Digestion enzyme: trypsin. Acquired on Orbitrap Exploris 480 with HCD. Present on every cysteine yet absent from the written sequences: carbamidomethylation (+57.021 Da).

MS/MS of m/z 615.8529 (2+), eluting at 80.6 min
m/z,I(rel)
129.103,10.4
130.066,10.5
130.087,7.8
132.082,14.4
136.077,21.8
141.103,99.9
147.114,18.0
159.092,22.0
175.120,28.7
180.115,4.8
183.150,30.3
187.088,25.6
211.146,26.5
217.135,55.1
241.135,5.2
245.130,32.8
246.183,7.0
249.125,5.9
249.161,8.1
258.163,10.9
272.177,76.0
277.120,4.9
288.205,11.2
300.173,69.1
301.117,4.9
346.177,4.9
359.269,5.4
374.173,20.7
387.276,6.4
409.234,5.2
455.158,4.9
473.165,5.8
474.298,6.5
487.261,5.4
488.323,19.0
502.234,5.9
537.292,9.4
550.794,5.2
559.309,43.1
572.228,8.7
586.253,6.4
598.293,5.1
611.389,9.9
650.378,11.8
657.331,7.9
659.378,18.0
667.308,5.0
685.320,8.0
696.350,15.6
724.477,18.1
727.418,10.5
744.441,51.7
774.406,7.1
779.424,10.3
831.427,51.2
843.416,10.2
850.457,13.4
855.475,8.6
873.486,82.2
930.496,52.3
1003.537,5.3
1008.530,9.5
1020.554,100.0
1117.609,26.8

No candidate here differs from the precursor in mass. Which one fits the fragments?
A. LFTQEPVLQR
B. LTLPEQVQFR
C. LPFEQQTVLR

C, which is LPFEQQTVLR. b and y ions that find a matching peak: 3 for A, 3 for B and 11 for C.

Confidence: 90%
Fragment assignments: 1020.554 y8 | 873.486 y7 | 744.441 y6 | 559.309 y9++ | 183.150 a2 | 175.120 y1 | 1117.609 y9 | 211.146 b2 | 374.173 int. PFE | 488.323 y4 | 288.205 y2 | 727.418 y6-NH3 | 855.475 y7-H2O | 387.276 y3 | 502.234 int. PFEQ | 487.261 b4 | 1003.537 y8-NH3 | 550.794 y9-NH3++ | 598.293 b5-NH3